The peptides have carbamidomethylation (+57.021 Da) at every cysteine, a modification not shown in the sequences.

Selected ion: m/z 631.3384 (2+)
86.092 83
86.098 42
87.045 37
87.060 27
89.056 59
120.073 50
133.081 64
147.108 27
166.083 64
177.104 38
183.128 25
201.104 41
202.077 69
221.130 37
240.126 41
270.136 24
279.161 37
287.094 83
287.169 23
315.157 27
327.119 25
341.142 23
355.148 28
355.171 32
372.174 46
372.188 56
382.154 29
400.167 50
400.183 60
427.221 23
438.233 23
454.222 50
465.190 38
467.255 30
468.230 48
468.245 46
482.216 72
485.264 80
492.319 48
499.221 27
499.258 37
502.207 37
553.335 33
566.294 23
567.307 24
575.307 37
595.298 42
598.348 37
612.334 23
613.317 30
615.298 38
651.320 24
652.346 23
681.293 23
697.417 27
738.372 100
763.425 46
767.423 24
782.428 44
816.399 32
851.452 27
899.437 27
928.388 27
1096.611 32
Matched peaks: y1 +F 166.083 | y7 763.425 | b3 +DGN 287.094 | b4 +L 400.183 | b5 +V 499.258 | b6 +I 612.334 | b8 +GL 782.428 | b11 +SNI 1096.611 | y5-H2O 575.307 | b5-NH3 482.216 | b6-NH3 595.298 | b9-H2O 851.452 | imm. L/I 86.098
Peptide matches:
1. DGNLVIGLSNIF - confident
Molecular formula: C57H92N14O18 | Monoisotopic mass: 1260.6714 Da | Error: -7.3 ppm | Bonds covered: 6 of 11 | Precursor neutral mass: 1260.662 Da | Residues the ladder does not order: D1-N3, G7-L8, S9-I11

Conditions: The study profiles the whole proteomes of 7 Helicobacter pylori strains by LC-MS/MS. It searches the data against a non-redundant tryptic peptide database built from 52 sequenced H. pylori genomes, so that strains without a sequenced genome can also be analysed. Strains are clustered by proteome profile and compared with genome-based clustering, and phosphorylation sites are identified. Conditions of this sample: organism: Helicobacter pylori. The protein sample was treated with trypsin for digestion.